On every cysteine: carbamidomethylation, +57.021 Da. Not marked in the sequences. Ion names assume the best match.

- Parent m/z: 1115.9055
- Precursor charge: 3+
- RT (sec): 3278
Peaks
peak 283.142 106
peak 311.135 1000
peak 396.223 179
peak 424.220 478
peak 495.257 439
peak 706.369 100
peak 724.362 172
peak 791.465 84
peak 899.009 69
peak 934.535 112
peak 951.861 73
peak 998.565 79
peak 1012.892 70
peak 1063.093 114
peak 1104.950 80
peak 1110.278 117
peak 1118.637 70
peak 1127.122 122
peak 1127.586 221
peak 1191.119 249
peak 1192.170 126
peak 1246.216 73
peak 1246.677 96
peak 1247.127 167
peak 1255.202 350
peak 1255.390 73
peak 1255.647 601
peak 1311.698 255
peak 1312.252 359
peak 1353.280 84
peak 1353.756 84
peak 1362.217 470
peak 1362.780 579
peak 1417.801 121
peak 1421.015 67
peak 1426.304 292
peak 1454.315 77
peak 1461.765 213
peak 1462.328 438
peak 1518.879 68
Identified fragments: 1255.647 = y11 | 1191.119 = y21^2 | 1311.698 = y23^2 +LQ | 1362.217 = y24^2 +T | 1461.765 = y26^2 +AQ | 311.135 = b3 +[Gln->pyro-Glu]-QAQ | 424.220 = b4 +L | 495.257 = b5 +A | 724.362 = b7 +QT | 283.142 = a3 | 396.223 = a4
Possible identities:
1. [Gln->pyro-Glu]-QAQLAQTLQQQEQASQGLRHQVEQLSSSLK - 0.60
Precursor neutral mass: 3344.695 Da

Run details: This sample is of Homo sapiens origin. Protease: trypsin. Fragmentation by HCD.